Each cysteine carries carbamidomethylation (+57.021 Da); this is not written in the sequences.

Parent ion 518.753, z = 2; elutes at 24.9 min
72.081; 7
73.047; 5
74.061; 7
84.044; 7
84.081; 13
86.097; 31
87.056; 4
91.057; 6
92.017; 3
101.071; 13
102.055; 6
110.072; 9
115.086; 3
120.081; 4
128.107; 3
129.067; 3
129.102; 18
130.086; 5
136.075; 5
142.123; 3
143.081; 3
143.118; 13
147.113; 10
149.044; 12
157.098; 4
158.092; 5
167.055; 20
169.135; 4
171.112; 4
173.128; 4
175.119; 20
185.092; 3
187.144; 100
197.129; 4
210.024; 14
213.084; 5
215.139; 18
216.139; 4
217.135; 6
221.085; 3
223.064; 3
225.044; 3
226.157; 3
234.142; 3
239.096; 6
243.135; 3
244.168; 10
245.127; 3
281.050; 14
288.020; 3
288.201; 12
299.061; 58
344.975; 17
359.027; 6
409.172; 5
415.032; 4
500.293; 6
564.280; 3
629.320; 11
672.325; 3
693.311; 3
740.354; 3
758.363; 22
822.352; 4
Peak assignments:
74.06  a(1)
84.04  immonium E-H2O
86.10  immonium L/I
102.06  immonium E
158.09  y(1)-NH3
175.12  y(1)
187.14  a(2)
197.13  b(2)-H2O
215.14  b(2)
216.14  b(2) iso1
288.20  y(2)
564.28  y(4)
629.32  y(5)-CH4SO
693.31  y(5)
758.36  y(6)-CH4SO
822.35  y(6)
Assignment: TLEEM[+15.9949]ELR
Chance of being right: 99%
Monoisotopic mass: 1035.4907 Da; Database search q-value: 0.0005; Neutral mass: 1035.491 Da; Order not shown by the fragments: T1-L2, M5-E6

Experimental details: Sample source (organism): Mus musculus. Recorded for this sample: material: cerebral cortex; genotype: 14-3-3θ S232A knock-in; sex: male; time: 3 months of age; extract: anti-14-3-3θ immunoprecipitation. Cleaved with trypsin. Instrument: LTQ Orbitrap Velos, HCD.